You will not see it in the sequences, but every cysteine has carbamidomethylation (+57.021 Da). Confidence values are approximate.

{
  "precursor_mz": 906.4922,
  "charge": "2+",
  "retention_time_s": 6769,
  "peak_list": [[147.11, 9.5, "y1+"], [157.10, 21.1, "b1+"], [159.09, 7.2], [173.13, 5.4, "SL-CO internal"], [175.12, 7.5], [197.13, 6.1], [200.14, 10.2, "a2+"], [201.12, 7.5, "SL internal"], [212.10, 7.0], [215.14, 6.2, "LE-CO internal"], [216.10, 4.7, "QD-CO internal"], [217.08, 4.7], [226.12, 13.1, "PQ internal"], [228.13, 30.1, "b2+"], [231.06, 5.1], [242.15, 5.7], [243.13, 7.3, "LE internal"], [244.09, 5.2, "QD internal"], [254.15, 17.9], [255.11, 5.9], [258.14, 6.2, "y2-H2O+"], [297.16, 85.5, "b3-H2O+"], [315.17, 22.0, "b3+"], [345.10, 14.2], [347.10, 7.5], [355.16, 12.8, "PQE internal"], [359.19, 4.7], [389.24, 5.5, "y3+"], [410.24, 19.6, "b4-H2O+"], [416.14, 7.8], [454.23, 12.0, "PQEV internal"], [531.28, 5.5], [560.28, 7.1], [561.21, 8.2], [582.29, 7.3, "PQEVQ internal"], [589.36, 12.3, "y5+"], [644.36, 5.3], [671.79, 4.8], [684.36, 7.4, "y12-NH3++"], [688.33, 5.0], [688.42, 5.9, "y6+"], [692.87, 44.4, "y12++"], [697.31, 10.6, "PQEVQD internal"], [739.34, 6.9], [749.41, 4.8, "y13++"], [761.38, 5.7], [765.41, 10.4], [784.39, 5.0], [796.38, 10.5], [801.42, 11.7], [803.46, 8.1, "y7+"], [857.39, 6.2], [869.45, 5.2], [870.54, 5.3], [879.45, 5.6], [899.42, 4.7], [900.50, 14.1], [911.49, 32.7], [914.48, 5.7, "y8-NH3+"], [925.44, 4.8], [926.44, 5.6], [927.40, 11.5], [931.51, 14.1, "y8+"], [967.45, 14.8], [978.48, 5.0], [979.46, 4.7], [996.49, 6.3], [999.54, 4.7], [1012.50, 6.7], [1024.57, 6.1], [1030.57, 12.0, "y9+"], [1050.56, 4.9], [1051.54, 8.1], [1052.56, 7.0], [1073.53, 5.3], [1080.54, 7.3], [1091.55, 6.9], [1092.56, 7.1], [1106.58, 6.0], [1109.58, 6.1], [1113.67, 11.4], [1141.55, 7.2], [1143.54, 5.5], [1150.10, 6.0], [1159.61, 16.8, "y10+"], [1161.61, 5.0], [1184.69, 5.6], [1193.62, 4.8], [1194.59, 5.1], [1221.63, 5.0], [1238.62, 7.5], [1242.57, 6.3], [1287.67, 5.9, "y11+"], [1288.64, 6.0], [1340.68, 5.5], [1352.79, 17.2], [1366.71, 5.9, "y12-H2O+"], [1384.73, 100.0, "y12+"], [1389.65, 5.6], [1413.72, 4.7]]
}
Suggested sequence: [Carbamyl]-IASLPQEVQDVSLLEK 99%
Modified residues: carbamylation on the N-terminus
Intensity explained: 52%
Bonds covered: 13 of 15
Taxon: Homo sapiens
Observed mass: 1810.970 Da
Residues whose order the peaks leave open: S12-L13, L14-E15

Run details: This sample is of Homo sapiens origin. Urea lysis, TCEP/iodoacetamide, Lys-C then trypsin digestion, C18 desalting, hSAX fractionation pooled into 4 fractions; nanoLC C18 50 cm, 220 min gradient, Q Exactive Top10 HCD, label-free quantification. The protein sample was treated with trypsin for digestion. The technique used to fragment the peptides was HCD.